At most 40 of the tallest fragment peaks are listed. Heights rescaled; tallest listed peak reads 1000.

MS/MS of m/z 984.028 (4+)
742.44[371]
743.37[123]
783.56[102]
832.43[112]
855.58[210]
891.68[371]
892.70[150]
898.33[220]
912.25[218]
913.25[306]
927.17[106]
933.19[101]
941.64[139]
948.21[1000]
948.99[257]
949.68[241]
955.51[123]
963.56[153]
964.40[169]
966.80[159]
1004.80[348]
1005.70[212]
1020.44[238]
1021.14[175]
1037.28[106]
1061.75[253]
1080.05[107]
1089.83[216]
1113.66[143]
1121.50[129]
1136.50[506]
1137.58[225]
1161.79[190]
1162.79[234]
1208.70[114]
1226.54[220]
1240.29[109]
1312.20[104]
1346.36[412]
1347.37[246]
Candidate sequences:
1. NTTQLVLTQAEIAVEGSGLLAPQTIDISSPIKPGDEVK: 60%
Measured neutral mass: 3932.083 Da
Peak identities:
742.44[371] (n/a)
743.37[123] (n/a)
783.56[102] (n/a)
832.43[112] (n/a)
855.58[210] (n/a)
891.68[371] (n/a)
892.70[150] (n/a)
898.33[220] (n/a)
912.25[218] (n/a)
913.25[306] (n/a)
927.17[106] (n/a)
933.19[101] (n/a)
941.64[139] (n/a)
948.21[1000] (y18^2)
948.99[257] (n/a)
949.68[241] (n/a)
955.51[123] (n/a)
963.56[153] (b19^2)
964.40[169] (n/a)
966.80[159] (n/a)
1004.80[348] (y19^2)
1005.70[212] (n/a)
1020.44[238] (b20^2)
1021.14[175] (n/a)
1037.28[106] (n/a)
1061.75[253] (n/a)
1080.05[107] (n/a)
1089.83[216] (y21^2)
1113.66[143] (n/a)
1121.50[129] (n/a)
1136.50[506] (n/a)
1137.58[225] (n/a)
1161.79[190] (y23^2)
1162.79[234] (n/a)
1208.70[114] (n/a)
1226.54[220] (y24^2)
1240.29[109] (y36^3)
1312.20[104] (n/a)
1346.36[412] (n/a)
1347.37[246] (n/a)

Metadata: Sample species: Magallana gigas. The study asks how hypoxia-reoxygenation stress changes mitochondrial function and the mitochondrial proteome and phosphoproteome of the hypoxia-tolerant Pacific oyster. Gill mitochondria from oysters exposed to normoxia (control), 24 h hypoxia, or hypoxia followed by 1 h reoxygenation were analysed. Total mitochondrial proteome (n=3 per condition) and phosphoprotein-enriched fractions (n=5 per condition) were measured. Sample details: material: gill mitochondria; extract: phosphoprotein-enriched mitochondrial proteins. The protease used was trypsin. Fragments were measured at unit resolution, so match them within 0.5 m/z.